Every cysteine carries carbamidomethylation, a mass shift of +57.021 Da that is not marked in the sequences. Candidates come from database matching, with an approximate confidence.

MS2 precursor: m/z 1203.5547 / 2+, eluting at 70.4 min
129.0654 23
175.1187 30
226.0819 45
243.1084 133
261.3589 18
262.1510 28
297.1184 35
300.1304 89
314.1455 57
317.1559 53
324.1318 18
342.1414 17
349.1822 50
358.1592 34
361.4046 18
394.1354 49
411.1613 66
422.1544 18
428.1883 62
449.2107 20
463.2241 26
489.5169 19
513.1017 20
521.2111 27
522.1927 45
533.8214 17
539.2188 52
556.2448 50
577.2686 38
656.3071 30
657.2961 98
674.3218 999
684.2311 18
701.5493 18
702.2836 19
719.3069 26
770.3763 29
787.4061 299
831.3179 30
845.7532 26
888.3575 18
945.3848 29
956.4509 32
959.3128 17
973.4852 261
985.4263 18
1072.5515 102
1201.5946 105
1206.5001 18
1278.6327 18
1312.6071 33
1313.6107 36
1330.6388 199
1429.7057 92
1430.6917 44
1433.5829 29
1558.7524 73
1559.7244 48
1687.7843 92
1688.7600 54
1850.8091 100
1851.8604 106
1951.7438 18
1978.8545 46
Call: NQGQQYEEVEEVWLPNNSSR
Probability: 99%
Modifications: none; Molecular formula: C102H152N30O38; Matched intensity: 76%; Backbone bonds with an ion: 18 of 19; Protein match: Testis anion transporter 1 (SLC26A8, Q96RN1); Stretches of unproven order: N1-Q2
Interpreted peaks:
129.0654 23 none
175.1187 30 y1
226.0819 45 b2-NH3
243.1084 133 b2
261.3589 18 none
262.1510 28 y2
297.1184 35 none
300.1304 89 b3
314.1455 57 int. QGQ
317.1559 53 none
324.1318 18 none
342.1414 17 none
349.1822 50 y3
358.1592 34 int. EEV
361.4046 18 none
394.1354 49 none
411.1613 66 b4-NH3
422.1544 18 int. YEE
428.1883 62 b4
449.2107 20 none
463.2241 26 y4
489.5169 19 none
513.1017 20 none
521.2111 27 none
522.1927 45 none
533.8214 17 none
539.2188 52 b5-NH3
556.2448 50 b5
577.2686 38 y5
656.3071 30 y6-H2O
657.2961 98 y6-NH3
674.3218 999 y6
684.2311 18 none
701.5493 18 none
702.2836 19 b6-NH3
719.3069 26 b6
770.3763 29 y7-NH3
787.4061 299 y7
831.3179 30 b7-NH3
845.7532 26 none
888.3575 18 none
945.3848 29 none
956.4509 32 y8-NH3
959.3128 17 none
973.4852 261 y8
985.4263 18 none
1072.5515 102 y9
1201.5946 105 y10
1206.5001 18 none
1278.6327 18 none
1312.6071 33 none
1313.6107 36 y11-NH3
1330.6388 199 y11
1429.7057 92 y12
1430.6917 44 none
1433.5829 29 none
1558.7524 73 y13
1559.7244 48 none
1687.7843 92 y14
1688.7600 54 none
1850.8091 100 none
1851.8604 106 none
1951.7438 18 none
1978.8545 46 none

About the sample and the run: Sample from Homo sapiens. Recorded for this sample: clinical group: histologically normal; time: adult; material: testis; extract: basic reversed-phase peptide fractionation; method: basic reversed-phase fractionation, LTQ Orbitrap Elite; fraction: 24. Cleavage enzyme: trypsin. Precursor fragmentation: HCD.